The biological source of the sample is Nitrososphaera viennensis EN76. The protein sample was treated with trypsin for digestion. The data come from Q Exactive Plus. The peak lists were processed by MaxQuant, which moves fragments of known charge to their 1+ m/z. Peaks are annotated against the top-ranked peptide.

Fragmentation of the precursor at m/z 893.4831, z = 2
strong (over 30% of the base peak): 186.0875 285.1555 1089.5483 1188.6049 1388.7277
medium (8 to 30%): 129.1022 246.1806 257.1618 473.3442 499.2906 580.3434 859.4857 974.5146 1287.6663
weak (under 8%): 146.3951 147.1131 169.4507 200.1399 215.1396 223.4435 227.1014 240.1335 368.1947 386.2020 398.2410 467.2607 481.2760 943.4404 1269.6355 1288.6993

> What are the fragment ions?
* 147.1131 = y1
* 246.1806 = y2
* 473.3442 = y4
* 859.4857 = y8
* 974.5146 = y9
* 1089.5483 = y10
* 1188.6049 = y11
* 1287.6663 = y12
* 1388.7277 = y13
* 186.0875 = b2
* 285.1555 = b3
* 398.2410 = b4
* 499.2906 = b5
* 129.1022 = y1-H2O
* 481.2760 = b5-H2O
* 580.3434 = b6-H2O
* 257.1618 = a3
* 215.1396 = IT internal

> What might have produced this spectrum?
ANVITVVDDGDVDKVVK (99%)

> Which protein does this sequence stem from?
Nitrogen regulatory protein P-II (NVIE_013340, A0A060HPU0), residues 61 to 77.